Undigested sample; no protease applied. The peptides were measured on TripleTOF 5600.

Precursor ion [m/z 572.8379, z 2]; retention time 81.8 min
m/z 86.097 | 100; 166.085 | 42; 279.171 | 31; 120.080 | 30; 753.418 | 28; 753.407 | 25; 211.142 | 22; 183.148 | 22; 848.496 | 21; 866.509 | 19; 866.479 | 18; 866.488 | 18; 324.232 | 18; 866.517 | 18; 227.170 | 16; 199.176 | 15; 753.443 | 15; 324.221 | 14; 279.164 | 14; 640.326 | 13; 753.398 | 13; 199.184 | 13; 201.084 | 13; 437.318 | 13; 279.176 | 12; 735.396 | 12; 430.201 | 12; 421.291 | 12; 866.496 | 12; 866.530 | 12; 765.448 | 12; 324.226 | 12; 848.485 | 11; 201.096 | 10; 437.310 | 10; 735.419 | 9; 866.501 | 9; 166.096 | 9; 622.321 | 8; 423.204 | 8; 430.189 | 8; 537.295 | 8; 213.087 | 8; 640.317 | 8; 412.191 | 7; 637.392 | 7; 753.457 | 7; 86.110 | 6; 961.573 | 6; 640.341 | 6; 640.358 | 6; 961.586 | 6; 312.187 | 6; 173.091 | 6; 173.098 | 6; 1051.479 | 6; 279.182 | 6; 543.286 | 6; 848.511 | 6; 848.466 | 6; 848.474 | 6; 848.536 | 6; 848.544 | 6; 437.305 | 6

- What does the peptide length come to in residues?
  10 amino acid residues.

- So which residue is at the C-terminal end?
  Phenylalanine (F).

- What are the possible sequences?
  AEQTPILLLF (near certain, 99%)

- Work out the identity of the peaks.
  Imm-L/I (86.097) | y1 (166.085) | y2 (279.171) | Imm-F (120.080) | b7 (753.418) | b6 (640.326) | b2 (201.084) | b7-H2O (735.396) | b8 (866.496) | int PIL (324.226) | b8-H2O (848.485) | int PILL (437.310) | b6-H2O (622.321) | b4 (430.189) | b9-H2O (961.573) | int TPI (312.187) | a2 (173.091)